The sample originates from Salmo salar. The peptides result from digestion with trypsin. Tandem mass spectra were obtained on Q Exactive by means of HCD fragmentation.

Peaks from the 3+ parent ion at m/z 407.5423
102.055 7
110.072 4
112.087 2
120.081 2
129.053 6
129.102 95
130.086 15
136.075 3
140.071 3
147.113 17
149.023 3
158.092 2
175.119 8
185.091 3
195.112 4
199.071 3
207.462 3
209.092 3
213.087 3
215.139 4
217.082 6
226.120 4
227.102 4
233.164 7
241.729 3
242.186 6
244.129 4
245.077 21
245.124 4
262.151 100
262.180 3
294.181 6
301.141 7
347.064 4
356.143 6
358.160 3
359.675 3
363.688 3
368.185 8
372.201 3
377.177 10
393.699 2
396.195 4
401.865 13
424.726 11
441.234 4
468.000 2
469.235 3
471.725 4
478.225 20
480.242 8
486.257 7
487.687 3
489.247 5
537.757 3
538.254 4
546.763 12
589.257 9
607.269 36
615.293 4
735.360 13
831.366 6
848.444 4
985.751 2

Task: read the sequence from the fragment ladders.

With a charge of 3+, the precursor at m/z 407.5423 amounts to 1219.605 Da as a neutral molecule.

y series, read from the C-terminus, beginning at water plus a proton (19.018):
y1 175.119: +156.101 = R
y2 262.151: +87.032 = S
y3 377.177: +115.026 = D
y4 478.225: +101.048 = T
y5 607.269: +129.044 = E
y6 735.360: +128.091 = K
y7 848.444: +113.084 = L/I
MH+ - last y ion: 372.17 = maybe W + W

b series read N-terminus first; origin at a proton (1.007):
b2 244.129: +243.122 = perhaps D + K, or R + S (order unknown)
b4 486.257: +242.128 = perhaps E + L/I, or K + N (order unknown)

b 244.129 plus y 848.444 differs from the neutral mass plus two protons by 129.05 = E

Together the steps give (243.122 Da)ELKETDSR, with each open stretch written as its mass. I and L are not distinguished.

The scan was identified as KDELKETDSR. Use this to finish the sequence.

The gap of 243.122 is KD, calculated 243.122.
Its calculated mass is 1219.604 Da, and the precursor gives 1219.605.

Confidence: 0.99
Explained peaks: 175.119 [y1]; 262.151 [y2]; 377.177 [y3]; 478.225 [y4]; 607.269 [y5]; 735.360 [y6]; 368.185 [y6++]; 848.444 [y7]; 424.726 [y7++]; 489.247 [y8++]; 546.763 [y9++]; 244.129 [b2]; 486.257 [b4]; 372.201 [b6++]; 480.242 [b8++]; 158.092 [y1-NH3]; 245.124 [y2-NH3]; 589.257 [y5-H2O]; 359.675 [y6-NH3++]; 537.757 [y9-H2O++]; 538.254 [y9-NH3++]; 226.120 [b2-H2O]; 227.102 [b2-NH3]; 356.143 [b3-NH3]; 469.235 [b4-NH3]; 363.688 [b6-NH3++]; 471.725 [b8-NH3++]; 401.865 [precursor-NH3+++]; 199.071 [TD-H2O internal]; 217.082 [TD internal]; 242.186 [LK internal]; 245.077 [DE internal]; 358.160 [DEL internal]; 102.055 [E immonium]; 112.087 [R-NH3 immonium]